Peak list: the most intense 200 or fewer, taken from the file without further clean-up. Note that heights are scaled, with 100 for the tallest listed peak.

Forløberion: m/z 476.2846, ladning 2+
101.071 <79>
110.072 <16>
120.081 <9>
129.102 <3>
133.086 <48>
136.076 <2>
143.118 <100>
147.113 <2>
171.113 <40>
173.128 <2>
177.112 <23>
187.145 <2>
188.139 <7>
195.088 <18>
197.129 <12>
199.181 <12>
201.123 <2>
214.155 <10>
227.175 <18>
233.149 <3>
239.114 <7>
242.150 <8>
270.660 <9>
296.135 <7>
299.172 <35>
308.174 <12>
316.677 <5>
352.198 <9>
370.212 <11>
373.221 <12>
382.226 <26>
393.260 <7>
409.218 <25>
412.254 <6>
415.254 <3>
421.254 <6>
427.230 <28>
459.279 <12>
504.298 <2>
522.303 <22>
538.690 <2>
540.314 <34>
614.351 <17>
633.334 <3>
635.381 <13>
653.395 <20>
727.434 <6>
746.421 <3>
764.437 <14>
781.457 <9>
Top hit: GLQILGHTL, probability 99%
Modifications: none
Elemental formula: C43H74N12O12
Cleavages seen: 6 of 8
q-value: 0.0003
Neutral mass: 950.555 Da
Specificity: one end was not made by the enzyme
Peak assignments:
- Q immonium, 101.071
- H immonium, 110.072
- a2, 143.118
- b2, 171.113
- internal-GH, 195.088
- internal-IL-CO, 199.181
- internal-LQ-CO, 214.155
- internal-IL, 227.175
- y2, 233.149
- internal-HT, 239.114
- internal-LQ, 242.150
- y5++, 270.660
- internal-GHT, 296.135
- b3, 299.172
- internal-LGH, 308.174
- y3-H2O, 352.198
- y3, 370.212
- y7-H2O++, 382.226
- y4-H2O, 409.218
- b4, 412.254
- internal-ILGH, 421.254
- y4, 427.230
- y5-H2O, 522.303
- y5, 540.314
- y6-H2O, 635.381
- y6, 653.395
- y7-NH3, 764.437
- y7, 781.457

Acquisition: This sample is of Mus musculus origin. Recorded for this sample: material: brain. Peptides were produced with trypsin as the protease. The mass spectrometer was Q Exactive.